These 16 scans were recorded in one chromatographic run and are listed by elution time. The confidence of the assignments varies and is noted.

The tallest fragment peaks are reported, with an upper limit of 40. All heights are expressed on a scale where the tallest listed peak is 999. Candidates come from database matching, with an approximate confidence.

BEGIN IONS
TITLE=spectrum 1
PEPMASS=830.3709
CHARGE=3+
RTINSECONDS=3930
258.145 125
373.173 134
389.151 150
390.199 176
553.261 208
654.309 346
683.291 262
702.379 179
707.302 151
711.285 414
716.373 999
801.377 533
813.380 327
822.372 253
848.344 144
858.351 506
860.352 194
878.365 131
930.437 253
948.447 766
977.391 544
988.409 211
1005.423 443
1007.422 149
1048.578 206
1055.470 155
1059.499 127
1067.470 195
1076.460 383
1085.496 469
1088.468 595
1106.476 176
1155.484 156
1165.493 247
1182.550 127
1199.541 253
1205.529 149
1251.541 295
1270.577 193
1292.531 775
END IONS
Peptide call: QDNAQENAGEKDIEDREADQGR via the M+1 peak (15%) / PEEGRDMANRIGAFGYMEC[Carbamidomethyl]SAK (15%)
Different peptides fit this precursor.
Interpreted peaks, taking the likeliest candidate:
ion	m/z
b13^2+	707.302
y7-H2O	813.380
b18^2+	1007.422

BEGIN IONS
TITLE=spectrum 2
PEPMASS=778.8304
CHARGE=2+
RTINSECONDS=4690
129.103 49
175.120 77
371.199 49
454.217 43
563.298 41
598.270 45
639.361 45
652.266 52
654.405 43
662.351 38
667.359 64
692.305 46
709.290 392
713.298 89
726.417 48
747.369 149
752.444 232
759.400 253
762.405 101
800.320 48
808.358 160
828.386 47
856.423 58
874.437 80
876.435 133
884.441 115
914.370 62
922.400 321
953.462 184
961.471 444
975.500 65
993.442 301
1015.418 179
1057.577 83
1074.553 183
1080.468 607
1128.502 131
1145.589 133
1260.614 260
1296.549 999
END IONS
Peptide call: VC[Carbamidomethyl]SESANVGC[Carbamidomethyl]WMR via the M+1 peak (99%)
Chemical formula: C62H98N20O21S3
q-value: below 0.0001
Protein's organism: Toxoplasma gondii
Stretches of unproven order: V1-C2, S3-E4, C10-M12
Interpreted peaks:
ion	m/z
y1	175.120
y4	652.266
y5	709.290
y6	808.358
y7	922.400
y8	993.442
y9	1080.468
y11	1296.549

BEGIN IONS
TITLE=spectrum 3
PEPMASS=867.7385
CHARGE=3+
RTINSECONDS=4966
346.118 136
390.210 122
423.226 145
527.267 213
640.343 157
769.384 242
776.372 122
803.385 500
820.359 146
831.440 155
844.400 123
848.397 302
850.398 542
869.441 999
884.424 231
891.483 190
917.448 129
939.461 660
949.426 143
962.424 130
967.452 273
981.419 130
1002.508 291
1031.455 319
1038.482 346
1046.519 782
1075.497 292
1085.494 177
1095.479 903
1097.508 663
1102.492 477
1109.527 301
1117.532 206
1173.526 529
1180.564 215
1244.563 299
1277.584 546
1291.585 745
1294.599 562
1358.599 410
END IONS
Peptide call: LTESPNEETQLNAAAM[Oxidation]DELHSQR via the M+1 peak (99%)
Chemical formula: C105H170N32O43S
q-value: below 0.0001
Protein's organism: Toxoplasma gondii
Stretches of unproven order: L1-S4, P5-L11, S21-R23
Interpreted peaks:
ion	m/z
y3	390.210
y4	527.267
y5	640.343
y6	769.384
y7	884.424
y8-CH4SO	967.452
y8	1031.455
y19^2+	1085.494
y9	1102.492
y10-CH4SO	1109.527
y10	1173.526
y11-CH4SO	1180.564
y11	1244.563
y12	1358.599

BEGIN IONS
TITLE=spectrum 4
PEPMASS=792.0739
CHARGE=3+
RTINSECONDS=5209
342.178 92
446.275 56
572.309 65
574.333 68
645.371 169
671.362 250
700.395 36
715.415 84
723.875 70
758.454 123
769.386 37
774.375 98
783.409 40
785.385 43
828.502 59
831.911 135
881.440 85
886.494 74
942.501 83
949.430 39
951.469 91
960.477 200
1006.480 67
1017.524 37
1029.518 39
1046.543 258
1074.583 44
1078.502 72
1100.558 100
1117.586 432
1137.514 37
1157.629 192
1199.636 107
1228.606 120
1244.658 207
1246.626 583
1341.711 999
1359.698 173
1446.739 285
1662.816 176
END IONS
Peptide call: VNQIGTVSESIEAC[Carbamidomethyl]QLAQK[Carbamidomethyl]NK (65%) / VNQIGTVSESIEAC[Carbamidomethyl]QLAQKNK[Carbamidomethyl] (5%)
The site of the modification is ambiguous.
Interpreted peaks, taking the likeliest candidate:
ion	m/z
b3	342.178
y3	446.275
y4	574.333
y5	645.371
y12^2+	723.875
y6	758.454
y14^2+	831.911
y15^2+	881.440
y17-H2O^2+	951.469
y17^2+	960.477
y8-NH3	1029.518
y8	1046.543
y9-NH3	1100.558
y9	1117.586
y10-H2O	1228.606
y10	1246.626
y11-H2O	1341.711
y11	1359.698
y12	1446.739
y14	1662.816

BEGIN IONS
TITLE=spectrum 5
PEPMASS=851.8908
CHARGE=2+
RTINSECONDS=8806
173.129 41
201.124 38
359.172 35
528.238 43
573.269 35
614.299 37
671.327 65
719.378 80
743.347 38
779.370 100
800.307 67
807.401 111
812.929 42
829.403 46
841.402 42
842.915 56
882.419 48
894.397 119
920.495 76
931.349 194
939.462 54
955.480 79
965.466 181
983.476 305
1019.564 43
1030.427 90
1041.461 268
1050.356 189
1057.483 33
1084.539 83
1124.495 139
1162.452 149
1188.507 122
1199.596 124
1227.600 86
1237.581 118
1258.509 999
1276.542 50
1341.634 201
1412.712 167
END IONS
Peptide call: SLAELM[Oxidation]FDSEDAMVK via the M+1 peak (85%)
Chemical formula: C72H116N16O27S2
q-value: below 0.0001
Stretches of unproven order: S1-L2, A3-L5, S9-K15
Interpreted peaks:
ion	m/z
a2	173.129
b2	201.124
y7	779.370
y8	894.397
y9	1041.461
y10	1188.507

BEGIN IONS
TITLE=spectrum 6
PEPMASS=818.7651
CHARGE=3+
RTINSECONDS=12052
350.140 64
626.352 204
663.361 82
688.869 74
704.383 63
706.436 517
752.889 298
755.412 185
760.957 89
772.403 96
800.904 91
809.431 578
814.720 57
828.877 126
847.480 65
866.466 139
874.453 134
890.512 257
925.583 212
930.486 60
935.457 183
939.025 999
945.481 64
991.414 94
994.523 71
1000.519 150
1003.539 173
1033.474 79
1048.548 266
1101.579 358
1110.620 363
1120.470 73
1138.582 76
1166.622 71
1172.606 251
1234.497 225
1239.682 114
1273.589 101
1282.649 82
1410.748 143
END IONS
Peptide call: VVC[Trioxidation]VEPSGDLGRFPAHGALQLLK (40%)
Interpreted peaks:
ion	m/z
b3	350.140
y14^2+	760.957
y17^2+	890.512
y18^2+	939.025
y19-H2O^2+	994.523
y19^2+	1003.539

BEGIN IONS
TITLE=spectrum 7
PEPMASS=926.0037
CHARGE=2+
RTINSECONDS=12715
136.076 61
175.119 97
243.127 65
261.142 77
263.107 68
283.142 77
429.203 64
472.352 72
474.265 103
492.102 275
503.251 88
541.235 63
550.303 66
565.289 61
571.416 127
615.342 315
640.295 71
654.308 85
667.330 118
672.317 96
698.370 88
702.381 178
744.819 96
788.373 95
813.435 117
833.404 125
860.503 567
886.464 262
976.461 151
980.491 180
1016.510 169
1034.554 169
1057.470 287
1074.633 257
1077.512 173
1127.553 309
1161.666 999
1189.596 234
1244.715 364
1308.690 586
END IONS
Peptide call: NSVGALM[Oxidation]STLSSDVLLVK via the M+1 peak (90%)
Chemical formula: C79H140N20O28S
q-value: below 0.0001
Protein's organism: Toxoplasma gondii
Stretches of unproven order: N1-A5, T9-L10, S12-D13, L15-K18
Interpreted peaks:
ion	m/z
b3-H2O	283.142
b5	429.203
y4	472.352
y5	571.416
y13-H2O^2+	702.381
y8	860.503
y10	1074.633
b11	1077.512
y11	1161.666
y12	1308.690

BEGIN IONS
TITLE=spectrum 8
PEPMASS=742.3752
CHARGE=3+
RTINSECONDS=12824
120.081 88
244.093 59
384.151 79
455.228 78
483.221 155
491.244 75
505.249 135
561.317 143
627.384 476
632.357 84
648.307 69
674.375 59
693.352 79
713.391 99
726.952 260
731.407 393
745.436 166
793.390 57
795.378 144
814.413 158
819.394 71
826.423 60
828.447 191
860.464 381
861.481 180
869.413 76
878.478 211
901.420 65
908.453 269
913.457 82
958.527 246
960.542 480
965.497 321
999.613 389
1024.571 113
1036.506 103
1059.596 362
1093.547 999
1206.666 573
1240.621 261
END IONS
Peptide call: AGDAPISFFAGPQSFGTAQNLK via the M+1 peak (90%)
Chemical formula: C101H150N26O31
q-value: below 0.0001
Protein's organism: Toxoplasma gondii
Stretches of unproven order: A1-D3, A4-P12, T17-K22
Interpreted peaks:
ion	m/z
immonium F	120.081
b3	244.093
y6	674.375
y7-H2O	713.391
y7	731.407
y8-H2O	860.464
y8	878.478
y9	965.497
y10	1093.547

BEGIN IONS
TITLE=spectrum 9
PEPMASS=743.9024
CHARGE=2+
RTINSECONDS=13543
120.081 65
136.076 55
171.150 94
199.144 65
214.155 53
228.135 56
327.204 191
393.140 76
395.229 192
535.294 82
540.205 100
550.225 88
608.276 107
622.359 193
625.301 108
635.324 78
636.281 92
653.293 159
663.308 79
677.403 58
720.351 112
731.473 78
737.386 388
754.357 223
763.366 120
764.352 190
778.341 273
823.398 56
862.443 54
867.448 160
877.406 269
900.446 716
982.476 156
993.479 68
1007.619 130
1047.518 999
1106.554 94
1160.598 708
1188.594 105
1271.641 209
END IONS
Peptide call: VVQLFYDNIFTK (99%)
Chemical formula: C72H107N15O19
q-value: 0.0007
Protein's organism: Toxoplasma gondii
Stretches of unproven order: N8-I9, F10-K12
Interpreted peaks:
ion	m/z
immonium F	120.081
immonium Y	136.076
a2	171.150
b2	199.144
internal VQ	228.135
b3	327.204
internal YDN	393.140
y3	395.229
y5	622.359
y6-NH3	720.351
y6	737.386
y7	900.446
y8	1047.518
y9	1160.598
y10-NH3	1271.641

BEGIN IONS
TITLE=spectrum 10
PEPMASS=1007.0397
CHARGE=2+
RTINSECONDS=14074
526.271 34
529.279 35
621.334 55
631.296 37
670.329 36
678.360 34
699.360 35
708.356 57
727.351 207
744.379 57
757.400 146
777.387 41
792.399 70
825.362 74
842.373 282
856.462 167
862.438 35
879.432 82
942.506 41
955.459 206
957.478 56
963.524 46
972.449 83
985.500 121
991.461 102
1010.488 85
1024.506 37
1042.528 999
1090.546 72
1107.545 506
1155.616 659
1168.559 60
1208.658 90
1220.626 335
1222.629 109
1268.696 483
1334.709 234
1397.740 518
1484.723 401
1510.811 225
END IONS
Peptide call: LSTEALELLGEVGSHTSLR via the M+1 peak (90%)
Chemical formula: C86H146N24O31
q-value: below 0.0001
Protein's organism: Toxoplasma gondii
Stretches of unproven order: L1-A5, G13-R19
Interpreted peaks:
ion	m/z
b7	744.379
y7	757.400
y8	856.462
y9	985.500
y10-H2O	1024.506
y10	1042.528
y11	1155.616
y12	1268.696
y13	1397.740
y14	1510.811

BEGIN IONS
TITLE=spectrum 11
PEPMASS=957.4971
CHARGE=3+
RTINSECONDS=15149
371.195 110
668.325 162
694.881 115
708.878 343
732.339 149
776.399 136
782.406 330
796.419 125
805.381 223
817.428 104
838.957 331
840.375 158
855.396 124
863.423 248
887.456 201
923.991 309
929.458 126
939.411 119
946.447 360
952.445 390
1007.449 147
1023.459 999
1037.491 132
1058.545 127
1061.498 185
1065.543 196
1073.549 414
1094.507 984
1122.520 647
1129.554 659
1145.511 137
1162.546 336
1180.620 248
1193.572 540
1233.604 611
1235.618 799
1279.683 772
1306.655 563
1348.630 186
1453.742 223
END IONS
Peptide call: ALGELKPENVEVHFLVAAC[Carbamidomethyl]ENMISAK via the M+1 peak (90%)
Chemical formula: C126H205N33O39S2
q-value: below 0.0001
Stretches of unproven order: A1-E4, L5-K6, P7-E11, A18-K26
Interpreted peaks:
ion	m/z
b4	371.195
internal PENVEV	668.325
b13^2+	708.878
b14^2+	782.406
b15^2+	838.957
b17^2+	923.991
y9	1023.459
y10	1094.507
y20^2+	1129.554
b11	1180.620
y11	1193.572
b12	1279.683
y12	1306.655
y13	1453.742

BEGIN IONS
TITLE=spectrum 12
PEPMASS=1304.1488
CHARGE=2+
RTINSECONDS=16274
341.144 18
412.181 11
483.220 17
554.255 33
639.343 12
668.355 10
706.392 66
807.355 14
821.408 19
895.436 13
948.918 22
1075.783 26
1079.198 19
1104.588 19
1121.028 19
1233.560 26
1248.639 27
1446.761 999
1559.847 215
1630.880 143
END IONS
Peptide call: GDFSSPGGEAAALPTGSAVLDSLSPFR via the M+1 peak (90%)
Chemical formula: C114H176N30O40
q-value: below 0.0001
Protein's organism: Toxoplasma gondii
Stretches of unproven order: G1-A11, P14-T15, G16-S17, A18-L20, S22-R27
Interpreted peaks:
ion	m/z
internal PGGE	341.144
internal PGGEA	412.181
internal PGGEAA	483.220
y6	706.392
y7	821.408
y10	1104.588
y12	1248.639
y14	1446.761
y15	1559.847
y16	1630.880

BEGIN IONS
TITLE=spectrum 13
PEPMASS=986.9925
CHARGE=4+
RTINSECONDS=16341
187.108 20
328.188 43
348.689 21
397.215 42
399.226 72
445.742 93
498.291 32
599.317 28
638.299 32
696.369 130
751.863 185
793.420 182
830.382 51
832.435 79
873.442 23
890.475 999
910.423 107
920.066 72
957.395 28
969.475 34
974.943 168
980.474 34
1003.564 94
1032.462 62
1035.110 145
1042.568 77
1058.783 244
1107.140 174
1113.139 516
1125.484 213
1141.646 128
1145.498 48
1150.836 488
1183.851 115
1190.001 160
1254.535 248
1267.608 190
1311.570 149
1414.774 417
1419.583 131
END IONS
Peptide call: GFLYIHTPIVTASDC[Carbamidomethyl]EGAGEM[Oxidation]FQVSTLLPPPPPETR via the M+1 peak (60%)
Interpreted peaks:
ion	m/z
y6^2+	348.689
y7^2+	397.215
y8^2+	445.742
y5	599.317
y6	696.369
y7	793.420
b7	832.435
y8-NH3	873.442
y8	890.475
y9	1003.564
b9	1042.568
b10	1141.646

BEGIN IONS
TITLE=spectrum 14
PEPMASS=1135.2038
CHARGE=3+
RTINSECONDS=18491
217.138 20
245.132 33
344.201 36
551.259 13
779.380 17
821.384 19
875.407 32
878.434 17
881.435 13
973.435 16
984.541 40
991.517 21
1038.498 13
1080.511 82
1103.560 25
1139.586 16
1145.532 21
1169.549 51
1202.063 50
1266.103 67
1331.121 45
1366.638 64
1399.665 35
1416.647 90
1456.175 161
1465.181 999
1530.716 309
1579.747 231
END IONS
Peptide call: MLVMPTAEELENFRPDFTIYNAGC[Carbamidomethyl]FPANR (90%)
Chemical formula: C151H227N39O45S3
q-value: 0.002
Stretches of unproven order: M1-L2, T6-E8, E9-E11, N12-D16, F17-A22, G23-R29
Interpreted peaks:
ion	m/z
a2	217.138
b2	245.132
b3	344.201
y7	821.384
y18^2+	1080.511
y21^2+	1266.103
y12-NH3	1366.638
y24^2+	1416.647
y25-H2O^2+	1456.175
y25^2+	1465.181
y13	1530.716

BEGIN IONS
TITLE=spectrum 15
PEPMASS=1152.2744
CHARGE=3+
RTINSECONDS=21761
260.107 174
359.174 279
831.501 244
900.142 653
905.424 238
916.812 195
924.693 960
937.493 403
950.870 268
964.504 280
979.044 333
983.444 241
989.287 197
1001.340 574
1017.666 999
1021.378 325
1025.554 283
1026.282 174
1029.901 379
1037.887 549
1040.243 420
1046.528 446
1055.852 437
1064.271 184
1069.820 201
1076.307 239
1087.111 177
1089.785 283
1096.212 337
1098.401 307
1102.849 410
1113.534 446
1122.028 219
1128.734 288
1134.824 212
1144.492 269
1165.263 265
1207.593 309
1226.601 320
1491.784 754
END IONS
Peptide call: C[Carbamidomethyl]VVLPAAQILVAQAASQAYSSVLAHASGSEAEVR via the M+1 peak (55%)
Interpreted peaks:
ion	m/z
b2	260.107
b3	359.174
y9	905.424
y11	1113.534
y12	1226.601
y30^2+	1491.784

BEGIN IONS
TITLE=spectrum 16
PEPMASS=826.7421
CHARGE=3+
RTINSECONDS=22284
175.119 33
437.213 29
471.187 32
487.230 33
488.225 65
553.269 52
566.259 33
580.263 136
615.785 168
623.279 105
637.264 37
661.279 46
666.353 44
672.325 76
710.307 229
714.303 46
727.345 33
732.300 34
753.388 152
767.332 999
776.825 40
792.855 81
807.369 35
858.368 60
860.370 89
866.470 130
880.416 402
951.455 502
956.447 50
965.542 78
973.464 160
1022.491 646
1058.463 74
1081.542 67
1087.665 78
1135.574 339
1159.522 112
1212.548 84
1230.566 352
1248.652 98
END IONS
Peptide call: TASAGDSAAQLGEAILAALGSGEFDR (99%)
Chemical formula: C104H168N30O40
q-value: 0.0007
Protein's organism: Toxoplasma gondii
Stretches of unproven order: T1-A8, A9-Q10, G12-E13, F24-D25
Interpreted peaks:
ion	m/z
y1	175.119
y3	437.213
y4	566.259
y5	623.279
b8	661.279
y6	710.307
b9-H2O	714.303
y15^2+	753.388
y7	767.332
b10	860.370
y8	880.416
y9	951.455
b11	973.464
y10	1022.491
y11	1135.574
b13	1159.522
b14-H2O	1212.548
b14	1230.566
y12	1248.652

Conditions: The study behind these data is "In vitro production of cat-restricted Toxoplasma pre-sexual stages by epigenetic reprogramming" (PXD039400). Species in the dataset: Homo sapiens and Toxoplasma gondii RH. Experimental condition: strain: RH AP2XII-1 mAID / AP2XI-2 mAID; material: infected human foreskin fibroblast cells; genotype: AP2XII-1 and AP2XI-2 conditional double knockdown (auxin-inducible degron); treatment: indole-3-acetic acid (AP2 depletion); time: 48 h; medium: DMEM with 10% fetal bovine serum. The digestion used trypsin. Which instrument? Q Exactive HF.